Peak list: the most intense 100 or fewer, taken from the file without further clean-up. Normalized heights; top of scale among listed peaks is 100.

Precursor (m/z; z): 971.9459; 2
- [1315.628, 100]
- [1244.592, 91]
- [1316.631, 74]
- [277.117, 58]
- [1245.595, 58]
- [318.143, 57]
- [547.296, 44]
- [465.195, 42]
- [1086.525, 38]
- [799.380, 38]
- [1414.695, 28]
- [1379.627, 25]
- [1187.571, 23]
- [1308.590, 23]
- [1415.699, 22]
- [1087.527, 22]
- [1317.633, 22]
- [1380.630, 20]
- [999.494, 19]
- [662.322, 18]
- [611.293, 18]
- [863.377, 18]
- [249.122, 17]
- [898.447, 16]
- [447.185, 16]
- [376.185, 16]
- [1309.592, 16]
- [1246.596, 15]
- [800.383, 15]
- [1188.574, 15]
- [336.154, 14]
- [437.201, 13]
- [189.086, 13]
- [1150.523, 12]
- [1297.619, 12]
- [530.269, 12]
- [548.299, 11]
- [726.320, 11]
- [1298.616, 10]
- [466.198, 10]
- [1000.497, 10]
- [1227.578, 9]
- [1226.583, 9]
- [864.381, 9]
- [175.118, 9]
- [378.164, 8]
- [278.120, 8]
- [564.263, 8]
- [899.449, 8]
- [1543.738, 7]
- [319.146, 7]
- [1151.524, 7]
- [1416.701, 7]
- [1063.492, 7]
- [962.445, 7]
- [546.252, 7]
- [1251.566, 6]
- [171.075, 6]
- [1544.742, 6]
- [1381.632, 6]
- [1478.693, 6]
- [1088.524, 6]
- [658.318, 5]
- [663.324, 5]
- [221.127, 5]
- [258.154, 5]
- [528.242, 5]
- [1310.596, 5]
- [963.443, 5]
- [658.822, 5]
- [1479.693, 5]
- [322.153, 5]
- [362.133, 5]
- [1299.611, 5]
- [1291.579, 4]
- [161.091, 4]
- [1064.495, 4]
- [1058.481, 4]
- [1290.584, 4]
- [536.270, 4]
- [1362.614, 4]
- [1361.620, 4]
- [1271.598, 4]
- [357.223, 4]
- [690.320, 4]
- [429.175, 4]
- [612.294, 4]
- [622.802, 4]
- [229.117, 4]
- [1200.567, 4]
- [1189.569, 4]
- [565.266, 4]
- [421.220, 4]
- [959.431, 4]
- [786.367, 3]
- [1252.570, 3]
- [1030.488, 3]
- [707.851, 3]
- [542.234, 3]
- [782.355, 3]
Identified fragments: y12-CH4SO = 1315.628, y11-CH4SO = 1244.592, y12-CH4SO isotope = 1316.631, y11-CH4SO isotope = 1245.595, b3-H2O = 318.143, y4-CH4SO = 547.296, b4 = 465.195, y9-CH4SO = 1086.525, y6-CH4SO = 799.380, y13-CH4SO = 1414.695, y12 = 1379.627, y10-CH4SO = 1187.571, y11 = 1308.590, y13-CH4SO isotope = 1415.699, y9-CH4SO isotope = 1087.527, y12-CH4SO 2nd isotope = 1317.633, y12 isotope = 1380.630, y8-CH4SO = 999.494, y5-CH4SO = 662.322, y4 = 611.293, y6 = 863.377, y7-CH4SO = 898.447, b4-H2O = 447.185, internal FEV = 376.185, y11 isotope = 1309.592, y11-CH4SO 2nd isotope = 1246.596, y6-CH4SO isotope = 800.383, y10-CH4SO isotope = 1188.574, b3 = 336.154, a4 = 437.201, b2 = 189.086, y9 = 1150.523, y4-CH4SO isotope = 548.299, y5 = 726.320, b4 isotope = 466.198, y8-CH4SO isotope = 1000.497, y6 isotope = 864.381, y1 = 175.118, internal TFE = 378.164, b5 = 564.263, y7-CH4SO isotope = 899.449, y14-CH4SO = 1543.738, b3-H2O isotope = 319.146, y9 isotope = 1151.524, y13-CH4SO 2nd isotope = 1416.701, y8 = 1063.492, y7 = 962.445, b5-H2O = 546.252, y10 = 1251.566, b2-H2O = 171.075, y14-CH4SO isotope = 1544.742, y12 2nd isotope = 1381.632, y13 = 1478.693, y9-CH4SO 2nd isotope = 1088.524, y12-CH4SO 2+ = 658.318, y5-CH4SO isotope = 663.324, y2-CH4SO = 258.154, y11 2nd isotope = 1310.596, y7 isotope = 963.443, y12-CH4SO 2+ isotope = 658.822, y13 isotope = 1479.693, y2 = 322.153, y11-H2O isotope = 1291.579, a2 = 161.091, y8 isotope = 1064.495, y11-H2O = 1290.584, a5 = 536.270, y12-NH3 = 1362.614, y12-H2O = 1361.620, y3-CH4SO = 357.223, y12 2+ = 690.320, y4 isotope = 612.294, y10-CH4SO 2nd isotope = 1189.569, b5 isotope = 565.266, y3 = 421.220, y10 isotope = 1252.570, internal VHDW[+3.9949] = 542.234
Best candidate: STFEVAGTSTVHDW[+3.9949]VM[+15.9949]R (0.90)
Modifications: oxidation to kynurenine on W14 and oxidation on M16
Elemental formula: C83H127N23O29S
Calculated mass: 1941.8891 Da
Mass error: -6.1 ppm
Intensity explained: 86%
Bonds covered: 15 of 16
Protein's organism: Flavobacterium johnsoniae
Precursor neutral mass: 1941.877 Da
Order taken from the database: S1-T2

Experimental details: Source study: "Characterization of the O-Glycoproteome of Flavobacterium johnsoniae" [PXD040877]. Sample organism: Flavobacterium johnsoniae UW101. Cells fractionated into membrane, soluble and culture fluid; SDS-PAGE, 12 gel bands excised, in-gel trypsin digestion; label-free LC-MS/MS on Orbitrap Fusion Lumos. Recorded for this sample: strain: UW101; material: soluble fraction; extract: SDS-PAGE gel bands, trypsin digest. The protease used was trypsin. Instrument used: Orbitrap Fusion Lumos.